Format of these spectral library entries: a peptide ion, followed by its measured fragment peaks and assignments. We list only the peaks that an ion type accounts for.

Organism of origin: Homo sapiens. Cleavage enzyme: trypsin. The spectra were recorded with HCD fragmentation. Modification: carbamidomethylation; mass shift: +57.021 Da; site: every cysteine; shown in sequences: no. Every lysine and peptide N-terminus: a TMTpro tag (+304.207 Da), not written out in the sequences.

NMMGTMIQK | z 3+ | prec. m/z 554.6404
    mz=281.679 int=16 "y2-NH3++"
    mz=305.215 int=16 "whole tag"
    mz=419.258 int=39 "b1"
    mz=451.321 int=100 "y1"
    mz=522.304 int=16 "a2"
    mz=550.298 int=91 "b2"
    mz=561.369 int=15 "y2-H2O"
    mz=562.352 int=43 "y2-NH3"
    mz=579.379 int=81 "y2"
    mz=653.344 int=8 "a3"
    mz=681.339 int=44 "b3"
    mz=692.463 int=30 "y3"
    mz=738.360 int=62 "b4"
    mz=811.413 int=22 "a5"
    mz=821.397 int=64 "b5-H2O"
    mz=839.408 int=88 "b5"
    mz=942.451 int=9 "a6"
    mz=952.435 int=11 "b6-H2O"
    mz=970.449 int=23 "b6"
Conf.: very strong